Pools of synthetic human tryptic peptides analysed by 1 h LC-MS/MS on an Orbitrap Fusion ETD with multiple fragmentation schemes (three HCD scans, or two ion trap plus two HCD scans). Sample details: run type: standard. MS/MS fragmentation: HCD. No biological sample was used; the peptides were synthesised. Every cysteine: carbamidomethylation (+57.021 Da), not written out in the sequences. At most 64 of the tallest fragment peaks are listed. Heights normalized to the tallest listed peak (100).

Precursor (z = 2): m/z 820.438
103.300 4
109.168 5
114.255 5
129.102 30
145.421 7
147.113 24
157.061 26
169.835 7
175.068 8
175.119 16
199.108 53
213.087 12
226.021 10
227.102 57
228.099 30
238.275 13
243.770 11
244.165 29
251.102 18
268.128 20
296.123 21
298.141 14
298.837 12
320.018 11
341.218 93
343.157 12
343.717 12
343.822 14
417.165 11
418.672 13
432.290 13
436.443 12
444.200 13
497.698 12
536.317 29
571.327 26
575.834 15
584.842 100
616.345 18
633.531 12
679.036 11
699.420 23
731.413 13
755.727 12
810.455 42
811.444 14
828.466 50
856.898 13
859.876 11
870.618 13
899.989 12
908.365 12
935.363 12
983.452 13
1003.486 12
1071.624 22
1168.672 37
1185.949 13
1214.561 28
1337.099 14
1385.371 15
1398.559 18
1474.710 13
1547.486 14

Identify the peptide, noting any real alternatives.
SSAPEPPTFKKEPPK - firm, 99%

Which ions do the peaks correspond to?
129.102 (y1-H2O), 147.113 (y1), 157.061 (b2-H2O), 175.068 (b2), 228.099 (b3-H2O), 244.165 (y2), 298.141 (int(APE)), 341.218 (y3), 343.157 (b4), 536.317 (y9++), 571.327 (int(PPTFK)), 575.834 (y10-H2O++), 584.842 (y10++), 699.420 (int(PPTFKK)), 731.413 (int(PTFKKE)), 811.444 (p-H2O++), 1071.624 (y9), 1168.672 (y10)

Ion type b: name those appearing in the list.
b2 and b4.

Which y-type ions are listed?
y1, y2, y3, y9 and y10.

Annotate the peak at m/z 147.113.
Peak m/z 147.113 -> y1: the last residue (K), charge 1+.